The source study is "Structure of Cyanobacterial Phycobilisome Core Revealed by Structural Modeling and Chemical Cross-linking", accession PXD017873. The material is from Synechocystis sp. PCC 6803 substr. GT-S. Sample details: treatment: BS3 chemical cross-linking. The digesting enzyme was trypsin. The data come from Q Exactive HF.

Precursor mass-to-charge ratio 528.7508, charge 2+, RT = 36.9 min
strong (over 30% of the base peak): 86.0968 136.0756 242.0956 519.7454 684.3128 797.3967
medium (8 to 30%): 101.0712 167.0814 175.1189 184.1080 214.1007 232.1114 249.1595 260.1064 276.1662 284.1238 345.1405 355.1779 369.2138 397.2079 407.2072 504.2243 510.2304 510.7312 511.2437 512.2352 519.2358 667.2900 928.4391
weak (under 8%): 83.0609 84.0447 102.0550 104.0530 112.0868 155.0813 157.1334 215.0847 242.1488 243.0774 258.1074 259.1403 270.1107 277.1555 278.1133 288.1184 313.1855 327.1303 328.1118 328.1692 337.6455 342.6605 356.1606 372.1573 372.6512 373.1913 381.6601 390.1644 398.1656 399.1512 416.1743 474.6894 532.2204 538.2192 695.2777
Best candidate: QMIYNMTR
Match confidence: firm
PTMs: none; Intensity explained: 66%; Backbone bonds with an ion: 6 of 7; Protein match: Polyribonucleotide nucleotidyltransferase (pnp, P72659); Location: 621-628; Observed mass: 1055.487 Da; Order not shown by the fragments: Y4-N5
Explained peaks: imm(Q-NH3) (84.0447) | imm(L/I) (86.0968) | a1 (101.0712) | imm(M) (104.0530) | imm(R-NH3) (112.0868) | imm(Y) (136.0756) | y1 (175.1189) | a2 (232.1114) | b2-H2O (242.0956) | b2-NH3 (243.0774) | IY-CO internal (249.1595) | y2-NH3 (259.1403) | b2 (260.1064) | y2 (276.1662) | IY internal (277.1555) | YN internal (278.1133) | y5++ (342.6605) | b3-H2O (355.1779) | b3-NH3 (356.1606) | b3 (373.1913) | y3 (407.2072) | y4-NH3 (504.2243) | p-H2O++ (519.7454) | y5-NH3 (667.2900) | y5 (684.3128) | y6 (797.3967) | y7 (928.4391)